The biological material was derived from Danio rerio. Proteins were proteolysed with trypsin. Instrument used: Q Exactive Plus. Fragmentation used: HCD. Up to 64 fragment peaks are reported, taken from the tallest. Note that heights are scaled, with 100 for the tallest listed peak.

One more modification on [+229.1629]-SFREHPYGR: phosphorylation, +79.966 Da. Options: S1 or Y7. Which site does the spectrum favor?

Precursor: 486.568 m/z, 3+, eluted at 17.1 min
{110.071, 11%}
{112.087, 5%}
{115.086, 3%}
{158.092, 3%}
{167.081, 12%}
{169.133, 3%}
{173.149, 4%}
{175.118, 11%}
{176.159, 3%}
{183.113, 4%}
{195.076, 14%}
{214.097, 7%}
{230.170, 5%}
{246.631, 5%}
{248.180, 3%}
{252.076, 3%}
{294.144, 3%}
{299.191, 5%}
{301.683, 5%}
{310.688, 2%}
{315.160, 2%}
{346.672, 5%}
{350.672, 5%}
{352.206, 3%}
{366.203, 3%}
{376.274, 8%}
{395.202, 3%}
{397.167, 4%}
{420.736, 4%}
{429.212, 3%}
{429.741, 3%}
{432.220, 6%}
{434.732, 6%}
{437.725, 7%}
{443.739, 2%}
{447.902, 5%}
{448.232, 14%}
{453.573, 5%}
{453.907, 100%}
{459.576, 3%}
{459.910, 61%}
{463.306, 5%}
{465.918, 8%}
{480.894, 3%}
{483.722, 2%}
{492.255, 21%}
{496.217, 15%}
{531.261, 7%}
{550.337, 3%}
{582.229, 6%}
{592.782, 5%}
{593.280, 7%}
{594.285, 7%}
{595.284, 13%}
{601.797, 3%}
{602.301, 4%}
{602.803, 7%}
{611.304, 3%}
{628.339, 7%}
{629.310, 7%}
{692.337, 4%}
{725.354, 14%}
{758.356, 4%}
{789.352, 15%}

Assigned site S1: [+229.1629]-S[+79.9663]FREHPYGR. Looking at y4 at 492.255, y8(2+) at 531.261 and y5 at 629.310, the match is with S1, not with Y7.

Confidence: firm
Peak annotations: 453.907: parent-H3PO4(3+), 492.255: y4, 110.071: immonium H, 175.118: y1, 531.261: y8(2+), 629.310: y5, 434.732: b5-H3PO4(2+), 246.631: y4(2+), 230.170: intact tag, 112.087: immonium R-NH3, 301.683: b3-H3PO4(2+), 350.672: b3(2+), 397.167: b1, 758.356: y6, 158.092: y1-NH3, 395.202: y3, 480.894: parent-NH3(3+), 366.203: b4-H3PO4(2+), 483.722: b5(2+), 315.160: y5(2+)